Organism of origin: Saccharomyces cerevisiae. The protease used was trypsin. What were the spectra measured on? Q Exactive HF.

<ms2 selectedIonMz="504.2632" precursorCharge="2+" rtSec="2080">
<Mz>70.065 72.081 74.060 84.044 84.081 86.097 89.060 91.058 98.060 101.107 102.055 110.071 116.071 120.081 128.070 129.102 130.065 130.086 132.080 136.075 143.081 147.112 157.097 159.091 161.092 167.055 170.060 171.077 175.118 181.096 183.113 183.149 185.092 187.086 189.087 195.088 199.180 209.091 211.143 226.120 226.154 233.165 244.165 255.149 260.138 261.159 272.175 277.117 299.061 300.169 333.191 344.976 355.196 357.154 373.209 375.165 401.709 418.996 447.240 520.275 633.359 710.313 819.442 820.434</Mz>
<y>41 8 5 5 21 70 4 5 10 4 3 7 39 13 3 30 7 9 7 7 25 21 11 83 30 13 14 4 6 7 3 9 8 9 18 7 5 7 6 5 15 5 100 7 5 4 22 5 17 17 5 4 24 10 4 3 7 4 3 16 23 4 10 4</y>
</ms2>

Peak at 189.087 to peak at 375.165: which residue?
Delta = 186.078; match: tryptophan (W) (residue mass 186.079).

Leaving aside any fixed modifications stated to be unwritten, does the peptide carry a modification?
Nope.

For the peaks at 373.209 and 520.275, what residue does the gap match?
Delta = 147.066; match: phenylalanine (F) (residue mass 147.068).

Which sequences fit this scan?
  STWLFEPK: 99%

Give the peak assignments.
70.07 is immonium P, 74.06 is immonium T, 84.04 is immonium E-H2O, 84.08 is immonium K-NH3, 86.10 is immonium L/I, 101.11 is immonium K, 102.06 is immonium E, 120.08 is immonium F, 129.10 is y1-H2O, 130.09 is y1-NH3, 147.11 is y1, 159.09 is immonium W, 161.09 is a2, 171.08 is b2-H2O, 189.09 is b2, 226.15 is y2-H2O, 233.17 is internal LF-CO, 244.17 is y2, 261.16 is internal LF, 272.18 is internal WL-CO, 277.12 is internal FE, 300.17 is internal WL, 355.20 is y3-H2O, 357.15 is b3-H2O, 373.21 is y3, 375.17 is b3, 401.71 is y6-NH3²⁺, 447.24 is internal WLF, 520.28 is y4, 633.36 is y5, 819.44 is y6

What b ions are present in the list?
b2 and b3.

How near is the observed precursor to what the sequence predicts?
Against the calculated m/z of 504.2635, the error is -0.5 ppm.

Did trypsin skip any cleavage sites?
No site was missed.

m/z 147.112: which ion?
mz=147.112; ion=y1; description=the last residue (K), charge 1+